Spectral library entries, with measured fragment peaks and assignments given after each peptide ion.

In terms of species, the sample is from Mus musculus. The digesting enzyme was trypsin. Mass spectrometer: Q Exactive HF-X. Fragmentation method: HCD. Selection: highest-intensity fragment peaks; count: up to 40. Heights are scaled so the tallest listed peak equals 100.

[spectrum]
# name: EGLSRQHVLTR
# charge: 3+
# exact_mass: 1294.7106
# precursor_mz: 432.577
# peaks
• 98.98 ... 27
• 102.06 ... 32 <a1>
• 110.07 ... 50 <immonium H>
• 129.10 ... 100
• 130.09 ... 23
• 147.11 ... 31
• 175.12 ... 43 <y1>
• 208.95 ... 9
• 210.95 ... 11
• 215.25 ... 12
• 240.13 ... 13
• 260.20 ... 6
• 276.17 ... 8 <y2>
• 362.03 ... 14
• 373.19 ... 10
• 381.70 ... 30
• 389.25 ... 41 <y3>
• 395.70 ... 8 <b7-H2O²⁺>
• 426.57 ... 26 <prec-H2O³⁺>
• 488.32 ... 23 <y4>
• 498.79 ... 17 <y8²⁺>
• 537.61 ... 33
• 537.94 ... 52
• 555.33 ... 9 <y9²⁺>
• 583.84 ... 13 <y10²⁺>
• 621.34 ... 5
• 624.83 ... 5
• 635.38 ... 11
• 637.31 ... 5
• 653.34 ... 10 <b6-H2O>
• 704.85 ... 4
• 728.35 ... 3
• 734.44 ... 7
• 749.39 ... 3
• 766.35 ... 6
• 790.40 ... 10 <b7-H2O>
• 808.40 ... 3 <b7>
• 909.41 ... 4
Posterior probability: 99%